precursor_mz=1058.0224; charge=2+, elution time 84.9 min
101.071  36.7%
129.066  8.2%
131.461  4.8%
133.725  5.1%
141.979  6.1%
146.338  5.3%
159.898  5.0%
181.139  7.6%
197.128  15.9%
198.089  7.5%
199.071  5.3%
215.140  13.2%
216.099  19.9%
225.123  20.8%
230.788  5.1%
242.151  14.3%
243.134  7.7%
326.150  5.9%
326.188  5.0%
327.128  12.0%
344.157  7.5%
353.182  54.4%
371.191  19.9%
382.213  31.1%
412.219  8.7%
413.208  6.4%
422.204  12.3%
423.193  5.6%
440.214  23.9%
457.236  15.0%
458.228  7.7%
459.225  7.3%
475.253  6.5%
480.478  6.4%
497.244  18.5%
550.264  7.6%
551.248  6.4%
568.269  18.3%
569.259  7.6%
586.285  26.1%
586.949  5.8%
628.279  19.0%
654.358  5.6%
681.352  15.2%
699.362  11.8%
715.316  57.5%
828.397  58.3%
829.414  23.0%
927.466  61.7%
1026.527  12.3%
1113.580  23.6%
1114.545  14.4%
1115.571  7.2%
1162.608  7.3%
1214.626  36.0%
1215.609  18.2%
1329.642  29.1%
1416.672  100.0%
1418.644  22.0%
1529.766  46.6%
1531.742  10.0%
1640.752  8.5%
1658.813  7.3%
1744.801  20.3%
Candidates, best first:
  ELQSQISDTSVVLSMDNSR[Label:13C(6)], 0.99
PTMs: a heavy SILAC label on R19
Matched intensity: 74%
Bond coverage: 16 of 18
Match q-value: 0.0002
Measured neutral mass: 2114.030 Da
Annotated peaks: [(1416.672, "y13"), (927.466, "y8"), (828.397, "y7"), (715.316, "y6"), (353.182, "b3-H2O"), (1529.766, "y14"), (101.071, "imm(Q)"), (1214.626, "y11"), (382.213, "y3"), (1329.642, "y12"), (586.285, "b5"), (440.214, "b4-H2O"), (1113.580, "y10"), (829.414, "y15++"), (225.123, "b2-H2O"), (216.099, "int QS"), (371.191, "b3"), (628.279, "y5"), (497.244, "y4"), (568.269, "b5-H2O"), (681.352, "b6-H2O"), (242.151, "int LQ"), (215.140, "a2"), (1026.527, "y9"), (699.362, "b6"), (458.228, "b4"), (243.134, "b2"), (181.139, "y1"), (569.259, "b5-NH3"), (198.089, "int QS-H2O"), (344.157, "int QSQ")]

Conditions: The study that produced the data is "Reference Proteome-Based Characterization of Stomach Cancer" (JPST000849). The biological material was derived from Homo sapiens. Sample details: strain: SNU-1; material: cells; health: stomach cancer; fraction: fraction 7. Digested with trypsin. Acquisition details: instrument Q Exactive, fragmentation HCD.